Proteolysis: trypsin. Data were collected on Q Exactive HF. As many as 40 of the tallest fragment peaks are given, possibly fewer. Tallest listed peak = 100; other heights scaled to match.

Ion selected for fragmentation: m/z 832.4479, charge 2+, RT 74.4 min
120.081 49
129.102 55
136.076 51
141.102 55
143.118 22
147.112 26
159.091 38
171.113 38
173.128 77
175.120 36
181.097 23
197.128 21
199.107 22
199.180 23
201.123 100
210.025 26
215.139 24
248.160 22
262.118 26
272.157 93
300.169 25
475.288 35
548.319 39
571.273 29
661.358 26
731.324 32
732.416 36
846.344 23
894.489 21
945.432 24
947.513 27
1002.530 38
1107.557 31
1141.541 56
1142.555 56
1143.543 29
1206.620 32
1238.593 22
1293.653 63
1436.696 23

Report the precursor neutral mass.
1662.881 Da, calculated as (m/z − 1.00728) × 2.

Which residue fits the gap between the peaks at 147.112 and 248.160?
Peak-to-peak difference 101.048; matches threonine (T), residue mass 101.048.

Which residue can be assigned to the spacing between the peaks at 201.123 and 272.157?
It works out to 71.034, which fits alanine (A) (residue mass 71.037).

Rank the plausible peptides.
TVAVSGFGNVAWGAVTK
Confidence: 99%

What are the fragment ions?
147.112 (y1), 248.160 (y2), 475.288 (y5), 661.358 (y6), 1002.530 (y10), 1206.620 (y12), 1293.653 (y13), 201.123 (b2), 272.157 (b3), 129.102 (y1-H2O), 173.128 (a2), 143.118 (int(VA-CO)), 171.113 (int(VA)), 262.118 (int(GFG)), 120.081 (imm. F), 159.091 (imm. W)

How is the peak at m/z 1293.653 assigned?
The identity of the m/z 1293.653 peak is y13: the last 13 residues (SGFGNVAWGAVTK), charge 1+.

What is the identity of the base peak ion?
The peak at m/z 201.123 belongs to b2, i.e. the first 2 residues (TV), charge 1+.

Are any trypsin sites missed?
None present.